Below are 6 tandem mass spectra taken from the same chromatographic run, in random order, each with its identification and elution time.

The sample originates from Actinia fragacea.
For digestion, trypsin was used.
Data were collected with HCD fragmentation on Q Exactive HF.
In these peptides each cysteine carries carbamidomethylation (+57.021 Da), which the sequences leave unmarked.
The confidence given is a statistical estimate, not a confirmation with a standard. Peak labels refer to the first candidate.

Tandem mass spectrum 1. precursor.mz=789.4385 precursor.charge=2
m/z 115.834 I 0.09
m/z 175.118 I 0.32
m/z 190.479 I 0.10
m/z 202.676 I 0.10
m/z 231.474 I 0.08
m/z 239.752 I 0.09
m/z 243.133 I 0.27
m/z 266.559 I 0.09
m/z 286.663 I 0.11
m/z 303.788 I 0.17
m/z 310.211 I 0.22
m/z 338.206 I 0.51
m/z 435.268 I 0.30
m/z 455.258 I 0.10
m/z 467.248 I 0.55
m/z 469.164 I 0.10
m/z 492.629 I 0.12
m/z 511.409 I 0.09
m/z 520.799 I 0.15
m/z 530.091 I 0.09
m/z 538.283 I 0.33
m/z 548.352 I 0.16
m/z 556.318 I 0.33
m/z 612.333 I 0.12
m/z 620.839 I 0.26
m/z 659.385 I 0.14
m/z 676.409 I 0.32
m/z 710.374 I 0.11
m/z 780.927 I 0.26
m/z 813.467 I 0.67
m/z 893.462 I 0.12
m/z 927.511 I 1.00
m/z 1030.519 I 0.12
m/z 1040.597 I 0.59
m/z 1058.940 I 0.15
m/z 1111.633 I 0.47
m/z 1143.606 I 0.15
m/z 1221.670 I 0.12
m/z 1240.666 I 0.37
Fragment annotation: 175.12: y1, 435.27: y3, 548.35: y4, 676.41: y5, 813.47: y6, 927.51: y7, 1040.60: y8, 520.80: y8^2, 1111.63: y9, 556.32: y9^2, 1240.67: y10, 620.84: y10^2, 338.21: b3, 467.25: b4, 538.28: b5, 1030.52: b9, 1143.61: b10, 659.39: y5-17, 612.33: y10-17^2, 310.21: a3, 780.93: precursor-17^2, 243.13: int IE
Call: (pyro)-QLIEALNHQLFIR (prob. 0.99)
Recorded at 74.4 min

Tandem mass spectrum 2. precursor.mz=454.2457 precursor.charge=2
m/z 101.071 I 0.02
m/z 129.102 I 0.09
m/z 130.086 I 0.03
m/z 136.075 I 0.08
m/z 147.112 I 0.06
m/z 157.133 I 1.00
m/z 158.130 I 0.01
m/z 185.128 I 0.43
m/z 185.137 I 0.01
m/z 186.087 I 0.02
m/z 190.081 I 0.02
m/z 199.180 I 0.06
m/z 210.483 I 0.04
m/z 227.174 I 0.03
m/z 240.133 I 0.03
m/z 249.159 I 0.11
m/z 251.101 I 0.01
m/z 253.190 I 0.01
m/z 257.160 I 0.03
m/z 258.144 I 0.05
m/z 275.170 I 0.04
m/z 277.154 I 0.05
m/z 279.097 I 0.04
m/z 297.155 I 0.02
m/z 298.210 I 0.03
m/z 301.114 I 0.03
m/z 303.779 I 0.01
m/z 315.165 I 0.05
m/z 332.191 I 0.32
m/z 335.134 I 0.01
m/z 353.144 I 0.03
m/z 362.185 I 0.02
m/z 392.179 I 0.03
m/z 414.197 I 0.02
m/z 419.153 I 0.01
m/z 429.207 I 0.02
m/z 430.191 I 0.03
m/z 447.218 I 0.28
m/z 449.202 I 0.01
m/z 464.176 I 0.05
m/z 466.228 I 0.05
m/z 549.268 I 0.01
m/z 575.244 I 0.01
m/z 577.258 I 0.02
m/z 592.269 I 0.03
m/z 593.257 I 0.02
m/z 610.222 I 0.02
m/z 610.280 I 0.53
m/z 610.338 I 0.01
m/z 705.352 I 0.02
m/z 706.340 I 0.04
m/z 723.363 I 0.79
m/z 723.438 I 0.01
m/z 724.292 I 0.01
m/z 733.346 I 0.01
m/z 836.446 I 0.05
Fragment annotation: 147.11: y1, 275.17: y2, 332.19: y3, 447.22: y4, 610.28: y5, 723.36: y6, 362.19: y6^2, 836.45: y7, 185.13: b2, 298.21: b3, 129.10: y1-18, 130.09: y1-17, 257.16: y2-18, 258.14: y2-17, 315.17: y3-17, 429.21: y4-18, 430.19: y4-17, 592.27: y5-18, 593.26: y5-17, 705.35: y6-18, 706.34: y6-17, 157.13: a2, 186.09: int GQ, 199.18: int LL-28, 227.17: int LL, 249.16: int LY-28, 251.10: int YD-28, 277.15: int LY, 279.10: int YD, 301.11: int DGQ, 392.18: int LYD, 449.20: int LYDG, 464.18: int YDGQ, 101.07: immonium Q, 136.08: immonium Y
Call: ALLYDGQK (prob. 0.99)
Recorded at 24.2 min

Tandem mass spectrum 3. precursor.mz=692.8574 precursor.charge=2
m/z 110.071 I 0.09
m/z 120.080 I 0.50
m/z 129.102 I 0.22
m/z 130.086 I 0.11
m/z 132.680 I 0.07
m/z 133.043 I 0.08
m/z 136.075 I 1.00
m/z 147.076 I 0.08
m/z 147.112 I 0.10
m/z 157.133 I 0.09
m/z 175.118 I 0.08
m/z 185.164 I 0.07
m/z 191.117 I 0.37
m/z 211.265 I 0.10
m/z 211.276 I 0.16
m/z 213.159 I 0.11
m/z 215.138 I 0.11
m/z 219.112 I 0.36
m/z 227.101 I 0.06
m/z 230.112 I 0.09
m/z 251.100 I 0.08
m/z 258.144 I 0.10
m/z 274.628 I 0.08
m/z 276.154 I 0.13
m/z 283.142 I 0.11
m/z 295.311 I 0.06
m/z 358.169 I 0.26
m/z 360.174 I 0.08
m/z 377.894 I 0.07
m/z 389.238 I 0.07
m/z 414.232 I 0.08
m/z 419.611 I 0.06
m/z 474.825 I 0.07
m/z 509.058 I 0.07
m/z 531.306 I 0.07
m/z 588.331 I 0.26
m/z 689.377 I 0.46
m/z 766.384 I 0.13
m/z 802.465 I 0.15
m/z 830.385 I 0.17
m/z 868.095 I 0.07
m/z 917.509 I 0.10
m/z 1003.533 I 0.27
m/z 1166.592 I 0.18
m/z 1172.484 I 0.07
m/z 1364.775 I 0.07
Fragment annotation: 147.11: y1, 276.15: y2, 389.24: y3, 531.31: y5, 588.33: y6, 689.38: y7, 802.47: y8, 1003.53: y10, 1166.59: y11, 219.11: b2, 129.10: y1-18, 130.09: y1-17, 258.14: y2-18, 191.12: a2, 215.14: int LT, 230.11: int TGA, 251.10: int YS, 120.08: immonium F, 136.08: immonium Y
Call: AFYSNLTGAALEK (prob. 0.99)
Recorded at 48.0 min

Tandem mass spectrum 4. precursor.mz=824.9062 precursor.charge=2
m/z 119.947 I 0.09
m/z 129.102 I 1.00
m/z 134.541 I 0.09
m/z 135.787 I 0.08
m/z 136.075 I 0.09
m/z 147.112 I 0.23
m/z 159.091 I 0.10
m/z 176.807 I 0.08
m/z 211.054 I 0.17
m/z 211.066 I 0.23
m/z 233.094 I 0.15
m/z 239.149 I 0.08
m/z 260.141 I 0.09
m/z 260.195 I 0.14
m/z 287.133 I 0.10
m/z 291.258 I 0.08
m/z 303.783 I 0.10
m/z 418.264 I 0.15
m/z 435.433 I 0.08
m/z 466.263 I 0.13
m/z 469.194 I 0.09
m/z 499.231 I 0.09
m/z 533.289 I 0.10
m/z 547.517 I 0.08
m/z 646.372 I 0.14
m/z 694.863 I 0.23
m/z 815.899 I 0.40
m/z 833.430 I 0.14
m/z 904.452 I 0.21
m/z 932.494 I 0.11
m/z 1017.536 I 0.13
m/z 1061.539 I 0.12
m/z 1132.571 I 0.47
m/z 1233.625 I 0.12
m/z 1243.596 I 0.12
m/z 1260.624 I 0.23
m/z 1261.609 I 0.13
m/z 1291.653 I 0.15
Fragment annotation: 147.11: y1, 260.20: y2, 418.26: y4, 533.29: y5, 646.37: y6, 904.45: y8, 1017.54: y9, 1132.57: y10, 1260.62: y11, 694.86: y12^2, 129.10: y1-18, 1243.60: y11-17, 499.23: b4-18, 233.09: a2, 815.90: precursor-18^2, 260.14: int MK
Call: EMKQDIEELDSALK (prob. 0.99)
Recorded at 48.0 min

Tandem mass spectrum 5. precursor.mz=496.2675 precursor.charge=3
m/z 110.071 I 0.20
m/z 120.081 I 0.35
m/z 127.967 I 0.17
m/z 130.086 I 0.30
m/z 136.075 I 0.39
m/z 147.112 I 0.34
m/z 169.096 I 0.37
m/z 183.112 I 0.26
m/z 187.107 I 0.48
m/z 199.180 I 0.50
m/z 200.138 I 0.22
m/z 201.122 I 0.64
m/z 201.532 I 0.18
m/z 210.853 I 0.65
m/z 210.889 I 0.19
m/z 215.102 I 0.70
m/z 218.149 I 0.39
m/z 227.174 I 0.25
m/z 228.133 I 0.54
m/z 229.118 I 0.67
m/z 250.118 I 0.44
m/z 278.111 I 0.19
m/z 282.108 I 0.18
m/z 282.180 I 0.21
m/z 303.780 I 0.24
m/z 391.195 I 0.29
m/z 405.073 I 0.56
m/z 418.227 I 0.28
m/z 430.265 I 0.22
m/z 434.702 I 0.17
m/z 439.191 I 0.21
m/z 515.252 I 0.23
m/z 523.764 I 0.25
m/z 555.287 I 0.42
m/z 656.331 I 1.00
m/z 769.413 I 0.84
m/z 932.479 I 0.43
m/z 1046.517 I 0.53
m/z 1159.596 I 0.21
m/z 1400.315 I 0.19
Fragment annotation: 147.11: y1, 218.15: y2, 418.23: y4, 555.29: y5, 656.33: y6, 769.41: y7, 932.48: y8, 1046.52: y9, 523.76: y9^2, 1159.60: y10, 215.10: b2, 130.09: y1-17, 200.14: y2-18, 201.12: y2-17, 515.25: y9-17^2, 187.11: a2, 199.18: int LL-28, 227.17: int LL, 228.13: int LN, 229.12: int DL, 250.12: int NY-28, 278.11: int NY, 391.20: int LNY, 439.19: int THAE, 110.07: immonium H, 136.08: immonium Y
Call: VDLLNYITHAEAK (prob. 0.99)
Recorded at 57.8 min

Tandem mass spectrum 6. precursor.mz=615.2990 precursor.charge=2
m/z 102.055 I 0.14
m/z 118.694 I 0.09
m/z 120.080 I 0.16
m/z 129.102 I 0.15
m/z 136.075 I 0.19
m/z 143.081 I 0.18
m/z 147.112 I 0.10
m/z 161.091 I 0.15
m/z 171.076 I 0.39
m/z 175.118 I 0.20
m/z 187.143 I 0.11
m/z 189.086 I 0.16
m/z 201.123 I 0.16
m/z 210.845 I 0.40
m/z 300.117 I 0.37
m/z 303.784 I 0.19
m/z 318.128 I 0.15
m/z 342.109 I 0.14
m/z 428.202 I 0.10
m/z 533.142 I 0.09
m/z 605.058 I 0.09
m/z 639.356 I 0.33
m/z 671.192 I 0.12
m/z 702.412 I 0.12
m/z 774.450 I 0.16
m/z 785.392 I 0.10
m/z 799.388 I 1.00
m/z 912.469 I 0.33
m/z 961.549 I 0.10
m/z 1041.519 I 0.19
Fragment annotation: 175.12: y1, 639.36: y5, 799.39: y6, 912.47: y7, 1041.52: y8, 189.09: b2, 318.13: b3, 171.08: b2-18, 300.12: b3-18, 161.09: a2, 102.06: immonium E, 120.08: immonium F
Call: STEICGFFLR (prob. 0.99)
Recorded at 57.5 min